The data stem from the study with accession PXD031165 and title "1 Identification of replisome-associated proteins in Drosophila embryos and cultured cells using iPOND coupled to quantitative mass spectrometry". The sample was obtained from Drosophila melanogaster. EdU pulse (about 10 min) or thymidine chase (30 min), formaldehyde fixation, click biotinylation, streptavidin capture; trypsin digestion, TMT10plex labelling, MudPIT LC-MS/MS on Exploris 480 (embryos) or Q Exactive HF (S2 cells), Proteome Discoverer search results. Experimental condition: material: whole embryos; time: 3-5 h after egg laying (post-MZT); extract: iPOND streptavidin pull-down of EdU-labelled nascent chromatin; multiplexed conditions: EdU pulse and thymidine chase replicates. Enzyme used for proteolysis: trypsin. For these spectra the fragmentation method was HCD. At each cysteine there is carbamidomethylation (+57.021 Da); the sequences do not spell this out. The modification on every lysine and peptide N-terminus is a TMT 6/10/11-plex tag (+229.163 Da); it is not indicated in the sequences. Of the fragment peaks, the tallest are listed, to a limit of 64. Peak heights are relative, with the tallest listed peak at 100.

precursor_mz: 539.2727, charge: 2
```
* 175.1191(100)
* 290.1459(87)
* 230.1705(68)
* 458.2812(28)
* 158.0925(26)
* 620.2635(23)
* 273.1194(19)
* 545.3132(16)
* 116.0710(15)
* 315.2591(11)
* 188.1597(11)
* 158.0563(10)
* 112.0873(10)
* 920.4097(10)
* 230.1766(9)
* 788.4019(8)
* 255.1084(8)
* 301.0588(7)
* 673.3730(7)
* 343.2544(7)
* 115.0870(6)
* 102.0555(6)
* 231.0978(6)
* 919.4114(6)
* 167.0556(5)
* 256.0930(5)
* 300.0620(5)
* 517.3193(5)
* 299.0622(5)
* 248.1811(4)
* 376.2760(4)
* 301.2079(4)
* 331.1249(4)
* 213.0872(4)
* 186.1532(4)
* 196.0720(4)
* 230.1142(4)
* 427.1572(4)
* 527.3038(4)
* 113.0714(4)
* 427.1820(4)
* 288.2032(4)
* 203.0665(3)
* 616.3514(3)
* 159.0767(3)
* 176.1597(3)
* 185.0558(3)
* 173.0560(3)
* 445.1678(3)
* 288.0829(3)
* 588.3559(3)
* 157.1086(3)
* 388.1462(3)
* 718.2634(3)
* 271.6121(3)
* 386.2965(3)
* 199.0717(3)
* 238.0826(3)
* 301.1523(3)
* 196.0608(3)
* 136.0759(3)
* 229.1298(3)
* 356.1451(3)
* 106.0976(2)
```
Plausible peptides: {"LDSAGDDR": 0.99}
Modified residues: only the fixed ones
Elemental formula: C40[13C]4H73N12[15N]O18
Monoisotopic mass: 1076.5301 Da
Precursor mass error: +0.7 ppm
Cleavages seen: 7 of 7
Source protein: Adenylyl cyclase-associated protein (capt, Q9VPX6)
Protein positions: 559-566
Observed mass: 1076.531 Da
Stretches of unproven order: none
Peak annotations: y1 175.12, y2 290.15, y6 620.26, b1 343.25, b2 458.28, b3 545.31, b4 616.35, b5 673.37, b6 788.40, y1-H2O 157.11, y1-NH3 158.09, y2-NH3 273.12, y3-NH3 388.15, y4-NH3 445.17, y7-NH3 718.26, b3-H2O 527.30, a1 315.26, a3 517.32, a4 588.36, int SA 159.08, int GD 173.06, int DS-H2O 185.06, int DS 203.07, int GDD 288.08, int DSAG 331.12, imm(R-NH3) 112.09, whole tag 230.17